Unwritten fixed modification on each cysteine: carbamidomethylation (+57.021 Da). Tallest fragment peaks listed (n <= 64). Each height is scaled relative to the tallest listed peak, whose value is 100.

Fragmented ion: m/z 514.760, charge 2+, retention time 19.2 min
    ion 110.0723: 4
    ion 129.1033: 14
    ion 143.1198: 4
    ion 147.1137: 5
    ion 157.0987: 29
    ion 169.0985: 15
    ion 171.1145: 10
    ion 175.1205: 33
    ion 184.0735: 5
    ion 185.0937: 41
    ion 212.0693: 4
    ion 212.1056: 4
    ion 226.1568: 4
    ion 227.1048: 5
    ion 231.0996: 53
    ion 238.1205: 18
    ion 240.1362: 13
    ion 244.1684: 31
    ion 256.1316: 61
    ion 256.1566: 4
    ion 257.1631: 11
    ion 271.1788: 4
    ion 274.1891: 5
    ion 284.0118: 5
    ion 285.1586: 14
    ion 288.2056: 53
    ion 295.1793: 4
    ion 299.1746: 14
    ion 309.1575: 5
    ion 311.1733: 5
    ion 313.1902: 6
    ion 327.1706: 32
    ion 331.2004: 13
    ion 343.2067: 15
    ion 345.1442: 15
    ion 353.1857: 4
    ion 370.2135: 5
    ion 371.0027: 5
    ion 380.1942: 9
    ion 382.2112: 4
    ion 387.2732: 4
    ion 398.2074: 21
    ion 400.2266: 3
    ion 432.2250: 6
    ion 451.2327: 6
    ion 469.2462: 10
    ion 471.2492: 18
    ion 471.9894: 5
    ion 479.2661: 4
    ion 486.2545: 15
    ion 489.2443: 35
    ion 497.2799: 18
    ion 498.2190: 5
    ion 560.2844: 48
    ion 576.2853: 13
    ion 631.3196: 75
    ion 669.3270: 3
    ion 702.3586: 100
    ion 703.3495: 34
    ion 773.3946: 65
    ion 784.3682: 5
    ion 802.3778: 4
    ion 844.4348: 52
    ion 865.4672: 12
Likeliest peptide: unknown
Observed mass: 1027.505 Da

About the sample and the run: The sample was taken from Homo sapiens. The spectra were recorded with HCD fragmentation.